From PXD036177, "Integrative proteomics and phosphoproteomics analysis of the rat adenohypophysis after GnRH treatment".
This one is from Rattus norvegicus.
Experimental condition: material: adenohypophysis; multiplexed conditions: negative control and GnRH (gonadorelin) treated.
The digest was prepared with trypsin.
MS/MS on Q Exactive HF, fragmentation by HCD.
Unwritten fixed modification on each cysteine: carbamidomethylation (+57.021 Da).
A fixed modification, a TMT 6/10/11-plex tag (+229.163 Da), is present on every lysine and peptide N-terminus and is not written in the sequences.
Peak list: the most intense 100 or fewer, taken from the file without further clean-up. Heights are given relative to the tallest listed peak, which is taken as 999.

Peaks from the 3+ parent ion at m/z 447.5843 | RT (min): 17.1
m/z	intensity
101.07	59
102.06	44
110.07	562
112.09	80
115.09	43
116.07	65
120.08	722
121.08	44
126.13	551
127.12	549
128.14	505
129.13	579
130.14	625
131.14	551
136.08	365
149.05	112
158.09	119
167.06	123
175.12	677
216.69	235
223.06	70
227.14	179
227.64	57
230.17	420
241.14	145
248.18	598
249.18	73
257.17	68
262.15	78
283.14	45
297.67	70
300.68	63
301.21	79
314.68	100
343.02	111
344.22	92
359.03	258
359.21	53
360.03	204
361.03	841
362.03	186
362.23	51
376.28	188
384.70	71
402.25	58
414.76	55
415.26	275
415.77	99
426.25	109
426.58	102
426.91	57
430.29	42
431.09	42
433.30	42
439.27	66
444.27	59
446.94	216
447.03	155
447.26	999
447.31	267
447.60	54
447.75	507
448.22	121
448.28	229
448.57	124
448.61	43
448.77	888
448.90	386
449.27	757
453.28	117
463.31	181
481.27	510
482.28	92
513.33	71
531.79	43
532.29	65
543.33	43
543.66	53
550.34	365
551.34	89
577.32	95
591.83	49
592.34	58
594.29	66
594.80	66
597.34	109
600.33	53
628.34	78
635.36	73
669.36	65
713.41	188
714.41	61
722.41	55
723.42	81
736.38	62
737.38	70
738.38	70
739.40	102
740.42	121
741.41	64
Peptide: GGHFYSSK
Est. probability: 99%
Alternative assignments: none
Calculated monoisotopic mass: 1339.7290 Da
Matched intensity: 39%
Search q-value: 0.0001
Observed mass: 1339.731 Da
Order not shown by the fragments: G1-G2
Ions assigned:
imm. H	110.07
imm. F	120.08
imm. F isotope	121.08
reporter	126.13
reporter	127.12
reporter	128.14
reporter	129.13
reporter	130.14
reporter	131.14
imm. Y	136.08
intact tag	230.17
b(3)^2	241.14
b(4)^2	314.68
b(2)	344.22
y(1)	376.28
a(3)	453.28
y(2)	463.31
b(3)	481.27
b(3) isotope	482.28
y(3)	550.34
y(3) isotope	551.34
b(4)	628.34
y(4)	713.41
y(4) isotope	714.41